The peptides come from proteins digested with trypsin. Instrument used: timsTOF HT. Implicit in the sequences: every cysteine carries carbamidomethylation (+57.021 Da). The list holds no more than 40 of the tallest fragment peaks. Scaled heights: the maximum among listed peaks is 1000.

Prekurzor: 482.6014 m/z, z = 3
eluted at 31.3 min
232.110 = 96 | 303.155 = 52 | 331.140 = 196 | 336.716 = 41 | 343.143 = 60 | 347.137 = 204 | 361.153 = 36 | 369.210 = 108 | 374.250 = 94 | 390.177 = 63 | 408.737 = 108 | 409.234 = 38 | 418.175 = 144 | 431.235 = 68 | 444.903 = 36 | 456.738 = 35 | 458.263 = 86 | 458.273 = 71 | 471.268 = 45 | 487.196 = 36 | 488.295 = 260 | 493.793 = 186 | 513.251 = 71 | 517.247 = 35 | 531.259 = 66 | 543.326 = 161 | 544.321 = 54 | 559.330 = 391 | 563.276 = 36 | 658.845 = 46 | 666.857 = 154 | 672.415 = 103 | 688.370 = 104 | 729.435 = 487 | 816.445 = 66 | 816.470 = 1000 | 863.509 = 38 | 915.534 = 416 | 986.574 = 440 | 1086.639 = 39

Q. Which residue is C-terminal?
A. Lysine (K)

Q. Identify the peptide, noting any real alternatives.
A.
1. LSCVAVSGLANARK (confident)

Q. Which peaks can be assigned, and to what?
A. 374.25 -> y3; 488.30 -> y4; 559.33 -> y5; 672.42 -> y6; 729.44 -> y7; 816.47 -> y8; 408.74 -> y8 2+; 915.53 -> y9; 458.27 -> y9 2+; 986.57 -> y10; 493.79 -> y10 2+; 543.33 -> y11 2+; 666.86 -> y13 2+; 361.15 -> b3; 531.26 -> b5; 471.27 -> y4-NH3; 343.14 -> b3-H2O; 513.25 -> b5-H2O; 331.14 -> internal-CVA; 347.14 -> internal-SCV; 418.18 -> internal-SCVA

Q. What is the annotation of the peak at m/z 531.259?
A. The ion observed at m/z 531.259 is b5. It represents the first 5 residues (LSCVA), charge 1+.

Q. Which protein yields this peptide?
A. NAD(P)H-quinone oxidoreductase subunit I, chloroplastic (NEF87_001209, A0ABY6HR14), residues 468 to 481.

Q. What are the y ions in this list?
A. y3, y4, y5, y6, y7, y8, y9, y10, y11 and y13.

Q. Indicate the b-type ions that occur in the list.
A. b3 and b5.